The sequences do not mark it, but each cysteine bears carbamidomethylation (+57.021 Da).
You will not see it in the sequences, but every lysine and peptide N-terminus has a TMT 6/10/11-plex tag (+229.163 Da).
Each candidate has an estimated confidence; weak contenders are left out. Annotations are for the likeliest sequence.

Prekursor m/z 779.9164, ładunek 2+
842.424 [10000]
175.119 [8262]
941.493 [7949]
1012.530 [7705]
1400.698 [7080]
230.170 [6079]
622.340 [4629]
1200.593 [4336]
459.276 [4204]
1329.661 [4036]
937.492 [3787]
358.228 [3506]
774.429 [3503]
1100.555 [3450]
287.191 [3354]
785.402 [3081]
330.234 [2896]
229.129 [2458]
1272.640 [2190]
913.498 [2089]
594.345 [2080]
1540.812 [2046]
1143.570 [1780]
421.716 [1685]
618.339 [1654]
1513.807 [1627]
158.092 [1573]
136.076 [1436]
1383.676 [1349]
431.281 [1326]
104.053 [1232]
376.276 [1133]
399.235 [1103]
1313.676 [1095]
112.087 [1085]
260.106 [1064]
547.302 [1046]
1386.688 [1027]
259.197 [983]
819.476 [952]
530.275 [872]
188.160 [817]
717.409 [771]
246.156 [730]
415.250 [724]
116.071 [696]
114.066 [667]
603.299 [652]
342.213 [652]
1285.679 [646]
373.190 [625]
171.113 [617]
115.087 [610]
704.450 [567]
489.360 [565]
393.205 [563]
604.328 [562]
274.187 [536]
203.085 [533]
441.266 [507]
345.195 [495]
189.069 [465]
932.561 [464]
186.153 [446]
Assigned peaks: y1 = 175.119, y2 = 246.156, y5 = 547.302, y6 = 618.339, y7 = 717.409, y8 = 774.429, y9 = 937.492, y10 = 1100.555, y12 = 1272.640, b1 = 287.191, b2 = 358.228, b3 = 459.276, b4 = 622.340, b5 = 785.402, b6 = 842.424, b7 = 941.493, b8 = 1012.530, b9 = 1143.570, b10 = 1200.593, b11 = 1313.676, y1-NH3 = 158.092, y2-NH3 = 229.129, y3-NH3 = 342.213, y4-NH3 = 399.235, y5-NH3 = 530.275, b3-H2O = 441.266, b4-H2O = 604.328, a1 = 259.197, a2 = 330.234, a3 = 431.281, a4 = 594.345, a7 = 913.498, a11 = 1285.679, int(VA) = 171.113, int(MG) = 189.069, int(AM) = 203.085, int(AMG) = 260.106, int(AMGL) = 373.190, Imm-M = 104.053, Imm-R-NH3 = 112.087, Imm-Y = 136.076, tag ion = 230.170
Match: GATYYGVAMGLAR
Reliability: high
PTMs: only the fixed ones
Monoisotopic mass: 1557.8176 Da
Backbone bonds with an ion: 12 of 12
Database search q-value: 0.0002
Protein: L-lactate dehydrogenase 1 (ldh1, P65255)
Residues: 230-242
Species: Staphylococcus aureus
Order not fixed by the main ion series: none

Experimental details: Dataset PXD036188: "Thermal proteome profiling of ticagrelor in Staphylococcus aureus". In terms of species, the sample is from Staphylococcus aureus. Recorded for this sample: tmt mix: ticagrelor doses and temperatures (2D thermal proteome profiling). The sample was digested using trypsin. Data were collected on Q Exactive.